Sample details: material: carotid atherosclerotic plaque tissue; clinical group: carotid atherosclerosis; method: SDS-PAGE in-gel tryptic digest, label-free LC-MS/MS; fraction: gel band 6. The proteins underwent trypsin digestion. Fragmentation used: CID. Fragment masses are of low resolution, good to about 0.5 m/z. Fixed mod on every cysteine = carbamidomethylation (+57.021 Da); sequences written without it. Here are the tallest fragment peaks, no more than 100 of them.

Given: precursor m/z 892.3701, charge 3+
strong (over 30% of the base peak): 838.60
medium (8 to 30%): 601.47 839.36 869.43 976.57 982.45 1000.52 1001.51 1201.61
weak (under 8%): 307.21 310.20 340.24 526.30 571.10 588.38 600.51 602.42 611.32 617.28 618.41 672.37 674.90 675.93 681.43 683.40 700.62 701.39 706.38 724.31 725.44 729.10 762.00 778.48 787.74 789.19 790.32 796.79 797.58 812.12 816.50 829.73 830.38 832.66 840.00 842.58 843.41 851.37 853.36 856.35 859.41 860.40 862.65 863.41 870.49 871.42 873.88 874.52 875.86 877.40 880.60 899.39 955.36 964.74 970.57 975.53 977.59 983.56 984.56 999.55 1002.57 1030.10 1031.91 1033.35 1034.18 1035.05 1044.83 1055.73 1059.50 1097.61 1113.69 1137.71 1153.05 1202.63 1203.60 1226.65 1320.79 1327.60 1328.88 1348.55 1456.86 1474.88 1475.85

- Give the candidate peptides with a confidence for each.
  GETYCLYLPETFPEDGGEYM(+15.99)CK
Estimated probability: 99%

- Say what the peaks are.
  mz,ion
860.40,y7
975.53,y8
1201.61,y10
601.47,y10^2
674.90,y11^2
725.44,y12^2
838.60,y14^2
976.57,y16^2
724.31,b6
1000.52,b8
1474.88,b12
1030.10,b18^2
706.38,b6-H2O
869.43,b7-H2O
982.45,b8-H2O
870.49,b7-H2O 13C
983.56,b8-H2O 13C
1001.51,b8 13C
1202.63,y10 13C
1475.85,b12 13C